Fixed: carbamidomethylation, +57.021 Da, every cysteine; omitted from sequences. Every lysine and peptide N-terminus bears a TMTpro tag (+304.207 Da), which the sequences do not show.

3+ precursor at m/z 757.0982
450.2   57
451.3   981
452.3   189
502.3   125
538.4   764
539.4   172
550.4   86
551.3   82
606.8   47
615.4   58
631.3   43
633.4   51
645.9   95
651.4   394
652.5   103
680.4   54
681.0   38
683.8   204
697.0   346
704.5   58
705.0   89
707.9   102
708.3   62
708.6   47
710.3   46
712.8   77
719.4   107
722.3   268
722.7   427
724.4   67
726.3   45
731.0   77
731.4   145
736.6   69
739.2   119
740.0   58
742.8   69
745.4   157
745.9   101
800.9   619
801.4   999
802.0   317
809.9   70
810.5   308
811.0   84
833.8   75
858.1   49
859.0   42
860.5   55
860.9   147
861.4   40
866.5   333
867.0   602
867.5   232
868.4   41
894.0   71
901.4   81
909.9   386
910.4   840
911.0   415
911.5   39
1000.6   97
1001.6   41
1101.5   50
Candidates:
  LSDVPAITEESTALSK (prob. 99%)
Mods: only the fixed ones; Molecular formula: C87[13C]14H171N19[15N]4O34; Calculated monoisotopic mass: 2268.2710 Da; Mass error: +0.8 ppm; Matched intensity: 47%; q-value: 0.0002; Source protein: DNA-3-methyladenine glycosylase (KY5_5249, A0A291QFH0); Position in protein: 142-157; Protein's organism: Streptomyces formicae; Residues whose order the peaks leave open: L1-V4, P5-I7, S11-T12
Annotation: 451.3 y1, 452.3 y1 M+1, 538.4 y2, 539.4 y2 M+1, 633.4 y3-H2O, 651.4 y3, 652.5 y3 M+1, 680.4 b10^2+, 704.5 y4-H2O, 719.4 b4, 722.7 y4, 800.9 b13-H2O^2+, 866.5 b14^2+, 909.9 b15^2+, 910.4 y6, 1000.6 b7, 1001.6 b7 M+1, 1101.5 b8

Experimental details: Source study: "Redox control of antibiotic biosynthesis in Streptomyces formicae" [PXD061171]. The analysed material came from Streptomyces formicae. The enzyme used for digestion was trypsin. Peptides were fragmented with CID and the spectra were recorded on Orbitrap Eclipse. Fragments were measured at unit resolution, so match them within 0.5 m/z.